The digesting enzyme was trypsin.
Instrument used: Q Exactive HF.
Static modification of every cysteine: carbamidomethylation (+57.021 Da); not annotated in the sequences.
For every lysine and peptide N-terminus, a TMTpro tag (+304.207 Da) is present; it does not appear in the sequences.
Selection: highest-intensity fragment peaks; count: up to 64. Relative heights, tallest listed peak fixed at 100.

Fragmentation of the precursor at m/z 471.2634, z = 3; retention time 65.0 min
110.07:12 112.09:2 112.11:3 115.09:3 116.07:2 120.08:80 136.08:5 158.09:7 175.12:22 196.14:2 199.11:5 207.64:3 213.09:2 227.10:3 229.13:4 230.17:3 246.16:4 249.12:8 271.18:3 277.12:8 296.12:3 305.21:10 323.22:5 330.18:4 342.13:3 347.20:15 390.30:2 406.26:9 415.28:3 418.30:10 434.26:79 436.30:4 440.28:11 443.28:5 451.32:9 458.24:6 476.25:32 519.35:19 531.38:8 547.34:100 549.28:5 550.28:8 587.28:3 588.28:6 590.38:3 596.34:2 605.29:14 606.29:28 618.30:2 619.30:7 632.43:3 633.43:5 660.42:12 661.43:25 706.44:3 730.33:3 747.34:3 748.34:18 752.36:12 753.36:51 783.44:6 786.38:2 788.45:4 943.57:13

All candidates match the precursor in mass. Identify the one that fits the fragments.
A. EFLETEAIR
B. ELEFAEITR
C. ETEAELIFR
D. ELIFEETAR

D = ELIFEETAR. Tally of matched b and y ions: 2 for A, 3 for B, 2 for C and 9 for D.

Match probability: 0.99
Ions assigned: 112.09 imm(R-NH3) | 120.08 imm(F) | 158.09 y1-NH3 | 175.12 y1 | 229.13 y2-NH3 | 246.16 y2 | 249.12 int. FE-CO | 277.12 int. FE | 305.21 tag ion | 330.18 y3-NH3 | 347.20 y3 | 406.26 a1 | 434.26 b1 | 458.24 y4-H2O | 476.25 y4 | 519.35 a2 | 547.34 b2 | 587.28 y5-H2O | 605.29 y5 | 632.43 a3 | 660.42 b3 | 752.36 y6